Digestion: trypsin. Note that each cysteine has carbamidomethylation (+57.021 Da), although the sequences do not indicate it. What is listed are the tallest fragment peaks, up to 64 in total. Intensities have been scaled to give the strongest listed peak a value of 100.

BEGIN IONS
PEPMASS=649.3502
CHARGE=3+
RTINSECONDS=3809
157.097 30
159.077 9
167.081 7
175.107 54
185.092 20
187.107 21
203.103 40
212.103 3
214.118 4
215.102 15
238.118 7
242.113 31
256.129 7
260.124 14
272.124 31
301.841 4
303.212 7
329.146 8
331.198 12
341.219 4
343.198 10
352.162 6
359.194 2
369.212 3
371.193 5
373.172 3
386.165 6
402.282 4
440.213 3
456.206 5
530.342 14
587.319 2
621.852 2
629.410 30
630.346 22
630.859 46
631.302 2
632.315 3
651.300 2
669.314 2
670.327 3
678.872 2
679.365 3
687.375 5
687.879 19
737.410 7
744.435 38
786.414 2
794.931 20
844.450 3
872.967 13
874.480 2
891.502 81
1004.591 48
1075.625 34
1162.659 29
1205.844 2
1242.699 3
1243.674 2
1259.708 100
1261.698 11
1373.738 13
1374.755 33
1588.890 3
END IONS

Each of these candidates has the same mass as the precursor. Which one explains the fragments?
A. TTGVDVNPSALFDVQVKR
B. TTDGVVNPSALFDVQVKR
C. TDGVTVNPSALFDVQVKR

TTGVDVNPSALFDVQVKR, option A.

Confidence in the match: 99%
Identified fragments:
GV internal 157.10
TG internal 159.08
a2 175.11
b2-H2O 185.09
VD-CO internal 187.11
b2 203.10
NP internal 212.10
VN internal 214.12
VD internal 215.10
PSA-H2O internal 238.12
b3-H2O 242.11
PSA internal 256.13
b3 260.12
GVD internal 272.12
y2 303.21
DVN internal 329.15
a4 331.20
b4 359.19
PSAL internal 369.21
GVDV internal 371.19
TGVD internal 373.17
y3 402.28
b5-H2O 456.21
y4 530.34
y11-NH3++ 621.85
y5 629.41
b7-H2O 669.31
y12-NH3++ 678.87
y12++ 687.38
y6 744.44
y7-NH3 874.48
y7 891.50
y8 1004.59
y9 1075.63
y10 1162.66
y11 1259.71
y12 1373.74